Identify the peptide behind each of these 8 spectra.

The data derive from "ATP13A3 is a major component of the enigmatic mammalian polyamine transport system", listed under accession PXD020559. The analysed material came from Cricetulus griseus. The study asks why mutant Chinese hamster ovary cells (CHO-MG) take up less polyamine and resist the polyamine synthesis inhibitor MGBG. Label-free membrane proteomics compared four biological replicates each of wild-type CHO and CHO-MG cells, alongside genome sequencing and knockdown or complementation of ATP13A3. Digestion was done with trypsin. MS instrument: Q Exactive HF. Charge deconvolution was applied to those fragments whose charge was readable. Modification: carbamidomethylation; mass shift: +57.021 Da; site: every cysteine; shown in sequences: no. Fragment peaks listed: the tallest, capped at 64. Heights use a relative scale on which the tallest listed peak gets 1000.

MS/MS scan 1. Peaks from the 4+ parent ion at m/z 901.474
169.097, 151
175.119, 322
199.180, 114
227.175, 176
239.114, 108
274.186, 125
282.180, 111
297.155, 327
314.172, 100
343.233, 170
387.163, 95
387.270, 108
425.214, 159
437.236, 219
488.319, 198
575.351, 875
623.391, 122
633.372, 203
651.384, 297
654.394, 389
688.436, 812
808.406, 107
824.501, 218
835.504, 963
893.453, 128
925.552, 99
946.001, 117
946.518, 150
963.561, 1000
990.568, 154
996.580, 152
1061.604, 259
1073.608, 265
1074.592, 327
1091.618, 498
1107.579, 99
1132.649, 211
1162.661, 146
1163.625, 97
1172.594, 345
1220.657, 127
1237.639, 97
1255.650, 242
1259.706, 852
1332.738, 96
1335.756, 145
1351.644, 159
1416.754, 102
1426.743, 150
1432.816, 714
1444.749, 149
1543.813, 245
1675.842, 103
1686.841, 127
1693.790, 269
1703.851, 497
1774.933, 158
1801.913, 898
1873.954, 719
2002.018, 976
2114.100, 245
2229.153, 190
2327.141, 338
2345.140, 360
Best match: VSLLTHPGASGSISHVCVAQLNDPAQQFISTLVR
Estimated probability: 99%
Peak labels: 175.12 -> y1+; 274.19 -> y2+; 387.27 -> y3+; 488.32 -> y4+; 575.35 -> y5+; 688.44 -> y6+; 835.50 -> y7+; 963.56 -> y8+; 1091.62 -> y9+; 1162.66 -> y10+; 1259.71 -> y11+; 651.38 -> b6+; 1107.58 -> b12+; 1220.66 -> b13+; 1444.75 -> b15+; 1543.81 -> b16+; 1703.85 -> b17+; 1873.95 -> b19+; 2002.02 -> b20+; 2229.15 -> b22+; 1172.59 -> b23++; 1073.61 -> y9-H2O+; 1074.59 -> y9-NH3+; 169.10 -> b2-H2O+; 282.18 -> b3-H2O+; 633.37 -> b6-H2O+; 1426.74 -> b15-H2O+; 2327.14 -> b23-NH3+; 623.39 -> a6+; 1416.75 -> a15+; 199.18 -> int. LL-CO; 227.18 -> int. LL; 239.11 -> int. TH; 297.16 -> int. PAQ; 425.21 -> int. SISH

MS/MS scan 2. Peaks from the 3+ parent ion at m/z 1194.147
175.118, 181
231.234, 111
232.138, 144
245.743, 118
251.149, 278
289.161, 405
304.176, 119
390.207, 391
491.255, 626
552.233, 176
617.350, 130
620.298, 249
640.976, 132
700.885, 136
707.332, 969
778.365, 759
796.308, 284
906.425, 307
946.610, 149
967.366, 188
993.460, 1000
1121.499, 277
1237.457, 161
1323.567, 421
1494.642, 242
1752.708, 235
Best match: HLDGEEDGNSGNSGNSGNSGNSGNSDQSQASETTGGR
Estimated probability: 99%
Peak labels: 175.12 -> y1+; 232.14 -> y2+; 289.16 -> y3+; 390.21 -> y4+; 491.26 -> y5+; 620.30 -> y6+; 707.33 -> y7+; 778.37 -> y8+; 906.43 -> y9+; 993.46 -> y10+; 1121.50 -> y11+; 1323.57 -> y13+; 1494.64 -> y15+; 1752.71 -> y18+; 251.15 -> b2+; 552.23 -> b5+; 796.31 -> b7+; 967.37 -> b9+

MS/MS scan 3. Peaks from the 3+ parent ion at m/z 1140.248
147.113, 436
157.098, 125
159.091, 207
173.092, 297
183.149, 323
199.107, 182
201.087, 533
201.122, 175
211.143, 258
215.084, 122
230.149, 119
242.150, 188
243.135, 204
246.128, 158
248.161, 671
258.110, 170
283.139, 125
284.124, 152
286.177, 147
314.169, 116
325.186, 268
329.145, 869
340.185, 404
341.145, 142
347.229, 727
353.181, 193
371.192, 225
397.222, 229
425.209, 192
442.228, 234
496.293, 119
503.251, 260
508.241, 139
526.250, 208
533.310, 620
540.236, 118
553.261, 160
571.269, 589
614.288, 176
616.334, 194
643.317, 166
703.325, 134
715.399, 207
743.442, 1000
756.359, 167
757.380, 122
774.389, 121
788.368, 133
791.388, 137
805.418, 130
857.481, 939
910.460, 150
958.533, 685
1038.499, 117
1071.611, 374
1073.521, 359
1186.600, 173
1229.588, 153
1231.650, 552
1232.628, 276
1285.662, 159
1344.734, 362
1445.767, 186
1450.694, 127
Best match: AEQLEPLEYLVSAAEAGAMTLCITNPLWVTK
Estimated probability: 99%
Peak labels: 147.11 -> y1+; 248.16 -> y2+; 347.23 -> y3+; 533.31 -> y4+; 743.44 -> y6+; 857.48 -> y7+; 958.53 -> y8+; 1071.61 -> y9+; 1231.65 -> y10+; 616.33 -> y10++; 1344.73 -> y11+; 1445.77 -> y12+; 201.09 -> b2+; 329.15 -> b3+; 442.23 -> b4+; 571.27 -> b5+; 910.46 -> b8+; 1073.52 -> b9+; 1186.60 -> b10+; 1285.66 -> b11+; 230.15 -> y2-H2O+; 425.21 -> b4-NH3+; 553.26 -> b5-H2O+; 173.09 -> a2+; 183.15 -> int. PL-CO; 201.12 -> int. VT; 211.14 -> int. PL; 242.15 -> int. QL; 243.14 -> int. LE; 258.11 -> int. EQ; 325.19 -> int. NPL; 340.19 -> int. LEP; 353.18 -> int. EQL-H2O; 371.19 -> int. EQL; 397.22 -> int. PLW; 496.29 -> int. PLWV; 503.25 -> int. PLEY; 715.40 -> int. PLEYLV; 159.09 -> imm. W

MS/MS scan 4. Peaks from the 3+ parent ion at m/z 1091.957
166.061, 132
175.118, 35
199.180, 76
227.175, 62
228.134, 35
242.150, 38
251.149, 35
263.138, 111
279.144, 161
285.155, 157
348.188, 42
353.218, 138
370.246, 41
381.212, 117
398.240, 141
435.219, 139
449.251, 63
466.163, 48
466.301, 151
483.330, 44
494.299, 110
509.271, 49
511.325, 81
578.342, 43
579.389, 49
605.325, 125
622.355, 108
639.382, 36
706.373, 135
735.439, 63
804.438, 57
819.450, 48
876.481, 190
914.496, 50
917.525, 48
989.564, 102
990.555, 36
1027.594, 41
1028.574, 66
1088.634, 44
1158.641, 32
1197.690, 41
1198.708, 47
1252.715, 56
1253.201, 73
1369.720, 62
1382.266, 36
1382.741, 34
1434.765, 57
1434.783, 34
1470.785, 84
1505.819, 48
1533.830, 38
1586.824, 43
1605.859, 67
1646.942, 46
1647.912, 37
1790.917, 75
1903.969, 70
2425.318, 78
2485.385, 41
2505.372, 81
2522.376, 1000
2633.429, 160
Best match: ILGNLLQPPNLRPELPSGLYVLGLTGISGSGK
Estimated probability: 90%
Peak labels: 348.19 -> y4+; 435.22 -> y5+; 605.33 -> y7+; 706.37 -> y8+; 819.45 -> y9+; 876.48 -> y10+; 989.56 -> y11+; 1088.63 -> y12+; 1605.86 -> y17+; 2425.32 -> y24+; 2522.38 -> y25+; 1382.27 -> y27++; 227.18 -> b2+; 398.24 -> b4+; 511.33 -> b5+; 2505.37 -> y25-NH3+; 1252.72 -> y25-H2O++; 1253.20 -> y25-NH3++; 2633.43 -> y26-NH3+; 381.21 -> b4-NH3+; 494.30 -> b5-NH3+; 735.44 -> b7-NH3+; 199.18 -> a2+; 370.25 -> a4+; 483.33 -> a5+; 228.13 -> int. NL; 242.15 -> int. LQ; 263.14 -> int. YV; 285.16 -> int. LGN; 578.34 -> int. PPNLR

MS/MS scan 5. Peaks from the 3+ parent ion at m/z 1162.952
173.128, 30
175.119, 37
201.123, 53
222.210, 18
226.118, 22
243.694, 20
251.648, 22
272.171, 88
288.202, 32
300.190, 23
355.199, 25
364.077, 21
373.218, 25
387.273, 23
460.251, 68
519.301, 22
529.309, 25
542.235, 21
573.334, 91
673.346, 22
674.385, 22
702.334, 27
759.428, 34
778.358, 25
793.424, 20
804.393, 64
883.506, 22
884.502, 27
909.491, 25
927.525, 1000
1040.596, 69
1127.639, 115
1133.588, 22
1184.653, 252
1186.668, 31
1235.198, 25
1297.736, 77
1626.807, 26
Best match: SLVTSGQMPSVASILSTSVQSELGSIPASVISTPR
Estimated probability: 90%
Peak labels: 175.12 -> y1+; 272.17 -> y2+; 373.22 -> y3+; 460.25 -> y4+; 573.33 -> y5+; 759.43 -> y7+; 927.53 -> y9+; 1040.60 -> y10+; 1127.64 -> y11+; 1184.65 -> y12+; 1297.74 -> y13+; 201.12 -> b2+; 300.19 -> b3+; 673.35 -> b7+; 804.39 -> b8+; 173.13 -> a2+; 355.20 -> int. PSVA

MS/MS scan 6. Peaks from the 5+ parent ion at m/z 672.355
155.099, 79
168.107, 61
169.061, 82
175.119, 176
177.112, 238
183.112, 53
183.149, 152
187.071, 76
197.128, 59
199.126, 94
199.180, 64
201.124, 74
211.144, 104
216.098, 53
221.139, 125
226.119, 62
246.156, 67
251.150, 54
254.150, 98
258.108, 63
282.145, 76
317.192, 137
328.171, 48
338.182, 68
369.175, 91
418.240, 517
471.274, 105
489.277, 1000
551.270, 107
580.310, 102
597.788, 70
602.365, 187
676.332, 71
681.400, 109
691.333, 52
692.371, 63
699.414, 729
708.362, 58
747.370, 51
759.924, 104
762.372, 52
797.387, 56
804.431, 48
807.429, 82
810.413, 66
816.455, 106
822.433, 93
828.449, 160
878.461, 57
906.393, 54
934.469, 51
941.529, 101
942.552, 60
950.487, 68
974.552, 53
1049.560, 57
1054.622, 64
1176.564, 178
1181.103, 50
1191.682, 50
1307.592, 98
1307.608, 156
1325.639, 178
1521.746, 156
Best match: EGISQEALHTQMLTAVQEISHLIEPLATAAR
Estimated probability: 90%
Peak labels: 175.12 -> y1+; 246.16 -> y2+; 317.19 -> y3+; 418.24 -> y4+; 489.28 -> y5+; 602.37 -> y6+; 699.41 -> y7+; 828.45 -> y8+; 941.53 -> y9+; 471.27 -> y9++; 1054.62 -> y10+; 1191.68 -> y11+; 187.07 -> b2+; 597.79 -> b11++; 681.40 -> y7-H2O+; 169.06 -> b2-H2O+; 282.15 -> b3-H2O+; 369.18 -> b4-H2O+; 1176.56 -> b11-H2O+; 1307.61 -> b12-H2O+; 1521.75 -> b14-H2O+; 797.39 -> b15-NH3++; 183.11 -> int. IS-H2O; 183.15 -> int. PL-CO; 201.12 -> int. IS; 211.14 -> int. PL; 216.10 -> int. SQ; 251.15 -> int. LH; 258.11 -> int. QE; 338.18 -> int. ISH

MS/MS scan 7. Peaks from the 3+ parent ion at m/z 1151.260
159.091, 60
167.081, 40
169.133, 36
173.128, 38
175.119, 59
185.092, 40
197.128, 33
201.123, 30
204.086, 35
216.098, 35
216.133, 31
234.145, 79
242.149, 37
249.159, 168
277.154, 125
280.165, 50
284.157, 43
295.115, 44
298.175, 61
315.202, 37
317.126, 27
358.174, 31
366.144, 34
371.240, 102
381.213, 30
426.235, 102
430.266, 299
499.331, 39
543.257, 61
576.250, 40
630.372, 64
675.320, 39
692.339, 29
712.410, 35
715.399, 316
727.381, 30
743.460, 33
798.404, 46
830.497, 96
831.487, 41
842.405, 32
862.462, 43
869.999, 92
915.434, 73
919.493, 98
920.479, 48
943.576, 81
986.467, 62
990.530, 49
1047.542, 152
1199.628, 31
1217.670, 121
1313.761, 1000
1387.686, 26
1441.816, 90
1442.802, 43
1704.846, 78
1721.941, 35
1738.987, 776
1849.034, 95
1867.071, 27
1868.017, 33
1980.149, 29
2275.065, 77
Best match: IYMANVENTSYWLQPSLQPSSVISIMKPVR
Estimated probability: 90%
Peak labels: 175.12 -> y1+; 371.24 -> y3+; 499.33 -> y4+; 630.37 -> y5+; 743.46 -> y6+; 830.50 -> y7+; 943.58 -> y8+; 1313.76 -> y12+; 1441.82 -> y13+; 1738.99 -> y16+; 870.00 -> y16++; 277.15 -> b2+; 692.34 -> b6+; 712.41 -> y13-H2O++; 1849.03 -> y17-H2O+; 576.25 -> b5-NH3+; 675.32 -> b6-NH3+; 249.16 -> a2+; 167.08 -> int. PS-H2O; 169.13 -> int. PV-CO; 173.13 -> int. SL-CO; 185.09 -> int. PS; 197.13 -> int. PV; 201.12 -> int. SL; 216.10 -> int. NT; 242.15 -> int. LQ; 280.17 -> int. PSL-H2O; 298.18 -> int. PSL; 317.13 -> int. MAN; 426.24 -> int. LQPS; 159.09 -> imm. W

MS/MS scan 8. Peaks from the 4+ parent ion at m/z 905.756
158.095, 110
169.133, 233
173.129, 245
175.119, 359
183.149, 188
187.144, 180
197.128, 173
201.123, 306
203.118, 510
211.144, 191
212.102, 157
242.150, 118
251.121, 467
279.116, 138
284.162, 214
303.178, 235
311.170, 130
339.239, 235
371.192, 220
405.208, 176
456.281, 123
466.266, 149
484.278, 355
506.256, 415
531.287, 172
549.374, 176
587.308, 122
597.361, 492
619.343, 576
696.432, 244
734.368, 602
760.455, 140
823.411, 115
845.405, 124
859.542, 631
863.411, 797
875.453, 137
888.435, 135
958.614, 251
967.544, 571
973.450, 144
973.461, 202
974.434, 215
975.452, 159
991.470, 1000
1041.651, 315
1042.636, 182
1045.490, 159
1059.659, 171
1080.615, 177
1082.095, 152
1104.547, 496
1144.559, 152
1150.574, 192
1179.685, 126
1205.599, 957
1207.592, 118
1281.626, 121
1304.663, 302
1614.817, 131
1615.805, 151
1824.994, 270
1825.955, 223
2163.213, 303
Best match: FMPVSSLIVGVDLVPIKPLPNVVTLQEDITTER
Estimated probability: 90%
Peak labels: 175.12 -> y1+; 405.21 -> y3+; 506.26 -> y4+; 619.34 -> y5+; 734.37 -> y6+; 863.41 -> y7+; 991.47 -> y8+; 1104.55 -> y9+; 1205.60 -> y10+; 1304.66 -> y11+; 1614.82 -> y14+; 1824.99 -> y16+; 2163.21 -> y19+; 1082.10 -> y19++; 279.12 -> b2+; 875.45 -> b8+; 158.10 -> y1-NH3+; 845.41 -> y7-H2O+; 973.46 -> y8-H2O+; 974.43 -> y8-NH3+; 1179.69 -> y21-NH3++; 251.12 -> a2+; 169.13 -> int. PV-CO; 173.13 -> int. SL-CO; 183.15 -> int. PI-CO; 197.13 -> int. PV; 201.12 -> int. SL; 211.14 -> int. PI; 212.10 -> int. PN; 242.15 -> int. LQ; 284.16 -> int. PVS; 311.17 -> int. PNV; 339.24 -> int. PIK; 371.19 -> int. LQE; 484.28 -> int. PVSSL; 549.37 -> int. PIKPL; 597.36 -> int. PVSSLI